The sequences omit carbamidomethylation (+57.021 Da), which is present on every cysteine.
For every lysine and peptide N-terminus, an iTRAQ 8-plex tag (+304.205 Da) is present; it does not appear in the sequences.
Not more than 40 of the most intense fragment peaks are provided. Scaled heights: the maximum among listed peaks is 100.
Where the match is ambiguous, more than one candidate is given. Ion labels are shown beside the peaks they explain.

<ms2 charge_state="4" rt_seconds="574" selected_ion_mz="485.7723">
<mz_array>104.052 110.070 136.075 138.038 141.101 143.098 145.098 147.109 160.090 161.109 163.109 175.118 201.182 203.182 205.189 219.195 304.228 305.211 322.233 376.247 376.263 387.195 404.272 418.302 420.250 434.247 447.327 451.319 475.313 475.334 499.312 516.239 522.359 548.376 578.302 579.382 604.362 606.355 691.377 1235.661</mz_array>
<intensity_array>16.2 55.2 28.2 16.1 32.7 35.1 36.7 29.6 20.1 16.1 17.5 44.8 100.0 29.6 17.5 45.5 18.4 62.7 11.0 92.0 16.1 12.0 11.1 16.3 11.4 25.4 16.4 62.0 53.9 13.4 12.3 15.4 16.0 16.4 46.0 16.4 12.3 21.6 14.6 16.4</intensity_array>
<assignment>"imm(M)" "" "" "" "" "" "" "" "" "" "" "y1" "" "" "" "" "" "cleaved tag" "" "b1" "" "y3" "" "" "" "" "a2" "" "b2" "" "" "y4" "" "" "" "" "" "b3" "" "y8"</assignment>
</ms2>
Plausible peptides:
1. AVMVSAKEEPDR | 99%
Modifications: only the fixed ones; Formula: C69[13C]14H142N22[15N]2O26S; Mass error: -2.9 ppm; Intensity explained: 31%; Bond coverage: 7 of 11; Precursor neutral mass: 1939.060 Da

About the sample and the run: Taxonomy: Arachis hypogaea. Experimental condition: run type: fraction series; material: shell; extract: high-pH reversed-phase peptide fraction; itraq channels: mixed treatment conditions. The proteins underwent trypsin digestion. Note that the instrument was TripleTOF 5600.